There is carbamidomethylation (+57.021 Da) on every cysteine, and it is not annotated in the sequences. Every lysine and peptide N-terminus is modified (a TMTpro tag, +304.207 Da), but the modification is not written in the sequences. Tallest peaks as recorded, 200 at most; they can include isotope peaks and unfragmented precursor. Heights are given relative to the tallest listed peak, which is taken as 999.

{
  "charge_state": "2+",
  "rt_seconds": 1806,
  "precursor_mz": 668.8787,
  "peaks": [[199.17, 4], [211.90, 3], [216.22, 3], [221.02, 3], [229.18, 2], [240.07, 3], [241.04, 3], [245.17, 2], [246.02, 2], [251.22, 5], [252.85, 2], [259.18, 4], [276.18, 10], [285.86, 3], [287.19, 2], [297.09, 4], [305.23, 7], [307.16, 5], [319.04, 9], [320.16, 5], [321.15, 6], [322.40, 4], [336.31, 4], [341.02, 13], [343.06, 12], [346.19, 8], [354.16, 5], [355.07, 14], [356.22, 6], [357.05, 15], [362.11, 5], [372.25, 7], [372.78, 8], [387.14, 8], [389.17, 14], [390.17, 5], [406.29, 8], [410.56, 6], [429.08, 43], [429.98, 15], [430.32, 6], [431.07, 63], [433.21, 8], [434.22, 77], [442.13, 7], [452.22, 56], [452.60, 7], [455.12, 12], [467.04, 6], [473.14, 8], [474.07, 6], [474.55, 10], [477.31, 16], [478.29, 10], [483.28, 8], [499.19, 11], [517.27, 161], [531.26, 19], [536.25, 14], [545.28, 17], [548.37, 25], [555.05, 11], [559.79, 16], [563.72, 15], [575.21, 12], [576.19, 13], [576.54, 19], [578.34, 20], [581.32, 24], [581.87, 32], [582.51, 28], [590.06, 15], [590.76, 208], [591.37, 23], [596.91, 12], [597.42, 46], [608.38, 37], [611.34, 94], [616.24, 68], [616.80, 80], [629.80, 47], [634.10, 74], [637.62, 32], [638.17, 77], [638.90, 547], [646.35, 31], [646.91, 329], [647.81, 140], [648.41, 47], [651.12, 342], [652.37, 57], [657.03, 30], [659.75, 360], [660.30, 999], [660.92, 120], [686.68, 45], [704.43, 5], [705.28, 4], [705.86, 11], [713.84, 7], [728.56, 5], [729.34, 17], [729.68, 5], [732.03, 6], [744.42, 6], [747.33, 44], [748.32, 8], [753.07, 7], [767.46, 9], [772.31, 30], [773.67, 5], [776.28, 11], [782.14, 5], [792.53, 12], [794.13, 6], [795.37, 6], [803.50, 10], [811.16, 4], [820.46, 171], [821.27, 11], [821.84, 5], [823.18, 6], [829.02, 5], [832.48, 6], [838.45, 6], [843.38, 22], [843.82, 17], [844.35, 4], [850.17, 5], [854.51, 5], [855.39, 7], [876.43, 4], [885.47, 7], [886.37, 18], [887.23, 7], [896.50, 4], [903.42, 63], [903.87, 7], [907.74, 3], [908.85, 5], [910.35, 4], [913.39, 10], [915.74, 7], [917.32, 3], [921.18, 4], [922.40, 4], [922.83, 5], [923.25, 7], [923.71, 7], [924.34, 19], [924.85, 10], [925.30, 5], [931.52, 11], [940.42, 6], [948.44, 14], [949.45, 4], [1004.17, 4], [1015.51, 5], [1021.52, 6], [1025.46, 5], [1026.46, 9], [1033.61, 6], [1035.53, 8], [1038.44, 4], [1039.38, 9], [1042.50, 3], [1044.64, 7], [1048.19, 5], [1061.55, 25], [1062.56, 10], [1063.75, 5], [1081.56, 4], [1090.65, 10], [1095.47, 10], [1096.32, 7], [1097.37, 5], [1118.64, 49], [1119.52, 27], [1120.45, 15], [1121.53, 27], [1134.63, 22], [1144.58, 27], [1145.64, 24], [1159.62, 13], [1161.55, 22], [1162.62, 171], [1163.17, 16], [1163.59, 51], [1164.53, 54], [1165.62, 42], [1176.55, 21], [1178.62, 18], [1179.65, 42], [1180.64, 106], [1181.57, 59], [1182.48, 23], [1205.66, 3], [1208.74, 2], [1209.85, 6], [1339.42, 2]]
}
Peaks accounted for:
m/z 434.22: b1
m/z 452.22: y7++
m/z 517.27: y4
m/z 646.35: y5
m/z 660.30: p-H2O++
m/z 747.33: y6
m/z 748.32: y6 13C
m/z 820.46: b4
m/z 821.27: b4 13C
m/z 903.42: y7
m/z 1061.55: b6
m/z 1062.56: b6 13C
m/z 1134.63: a7
m/z 1144.58: b7-H2O
m/z 1162.62: b7
Suggested sequence: ERTEQITR (confidence 99%)
Mods: only the fixed ones
Formula: C49[13C]7H98N16[15N]2O19
Error: -0.2 ppm
Bond coverage: 6 of 7
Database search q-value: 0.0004
Residues the ladder does not order: Q5-I6

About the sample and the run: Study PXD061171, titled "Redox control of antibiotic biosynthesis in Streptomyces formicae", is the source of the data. The origin of the sample is Streptomyces formicae. The sample: material: whole-cell biomass; medium: SFM agar; time: 5 days growth. The digesting enzyme was trypsin. Run on Orbitrap Eclipse, fragmented with CID. Fragment m/z values are accurate only to about 0.5.